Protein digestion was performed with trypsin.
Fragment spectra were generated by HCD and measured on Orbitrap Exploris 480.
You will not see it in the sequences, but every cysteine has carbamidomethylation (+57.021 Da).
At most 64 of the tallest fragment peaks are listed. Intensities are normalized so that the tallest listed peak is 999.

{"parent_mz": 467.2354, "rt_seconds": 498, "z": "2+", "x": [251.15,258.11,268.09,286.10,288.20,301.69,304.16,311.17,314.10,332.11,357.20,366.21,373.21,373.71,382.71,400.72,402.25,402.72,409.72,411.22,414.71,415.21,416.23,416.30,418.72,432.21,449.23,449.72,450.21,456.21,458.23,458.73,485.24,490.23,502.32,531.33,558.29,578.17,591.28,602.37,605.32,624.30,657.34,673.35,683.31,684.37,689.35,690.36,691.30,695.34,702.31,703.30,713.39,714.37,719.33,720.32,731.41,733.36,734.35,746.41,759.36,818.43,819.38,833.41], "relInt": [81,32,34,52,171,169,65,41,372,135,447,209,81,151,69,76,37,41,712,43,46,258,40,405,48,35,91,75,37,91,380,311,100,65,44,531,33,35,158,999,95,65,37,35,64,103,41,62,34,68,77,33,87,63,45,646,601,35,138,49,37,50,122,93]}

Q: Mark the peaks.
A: y2+ (288.20), y3+ (416.30), y4+ (531.33), y5+ (602.37), y5++ (301.69), y6+ (731.41), y6++ (366.21), y7++ (409.72), b3+ (332.11), y6-NH3+ (714.37), y6-H2O++ (357.20), y7-H2O++ (400.72), b3-H2O+ (314.10), precursor-H2O++ (458.23), precursor-NH3++ (458.73)

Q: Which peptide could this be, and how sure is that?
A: DSEADKLR (99%)

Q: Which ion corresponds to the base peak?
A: The annotation at m/z 602.37 is y5+, which stands for the last 5 residues (ADKLR), charge 1+.

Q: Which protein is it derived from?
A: UTP--glucose-1-phosphate uridylyltransferase (galU, Q1DCE1), residues 92 to 99.